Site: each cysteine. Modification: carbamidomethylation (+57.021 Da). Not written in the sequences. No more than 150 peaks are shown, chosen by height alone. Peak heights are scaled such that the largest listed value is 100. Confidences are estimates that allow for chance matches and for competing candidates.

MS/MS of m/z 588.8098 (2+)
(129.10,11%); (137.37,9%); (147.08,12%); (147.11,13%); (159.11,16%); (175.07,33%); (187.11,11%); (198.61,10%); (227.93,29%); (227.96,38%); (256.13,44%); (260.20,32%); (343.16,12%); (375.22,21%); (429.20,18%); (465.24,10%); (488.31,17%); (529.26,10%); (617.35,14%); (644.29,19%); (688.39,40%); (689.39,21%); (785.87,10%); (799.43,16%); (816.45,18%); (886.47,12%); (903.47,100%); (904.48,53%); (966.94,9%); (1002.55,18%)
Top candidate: SSVSQAELDLK (confidence 0.99)
Modifications: none
Chemical formula: C49H85N13O20
Calculated monoisotopic mass: 1175.6034 Da
Precursor error: +1.4 ppm
Bond coverage: 9 of 10
Measured neutral mass: 1175.605 Da
Order not fixed by the main ion series: none
Peaks accounted for: 147.11 -> y1 | 260.20 -> y2 | 375.22 -> y3 | 488.31 -> y4 | 617.35 -> y5 | 688.39 -> y6 | 816.45 -> y7 | 903.47 -> y8 | 1002.55 -> y9 | 175.07 -> b2 | 129.10 -> y1-H2O | 799.43 -> y7-NH3 | 886.47 -> y8-NH3 | 256.13 -> b3-H2O | 343.16 -> b4-H2O | 147.08 -> a2 | 159.11 -> internal-SV-CO | 187.11 -> internal-SV | 429.20 -> internal-AELD | 689.39 -> y6 13C | 904.48 -> y8 13C

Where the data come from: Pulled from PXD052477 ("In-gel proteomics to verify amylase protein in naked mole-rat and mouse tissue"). The study covers Mus musculus and Heterocephalus glaber. Sample details: extract: in-gel tryptic digest. enzyme=trypsin. The mass spectrometer used was Orbitrap Exploris 480, with HCD as the fragmentation method.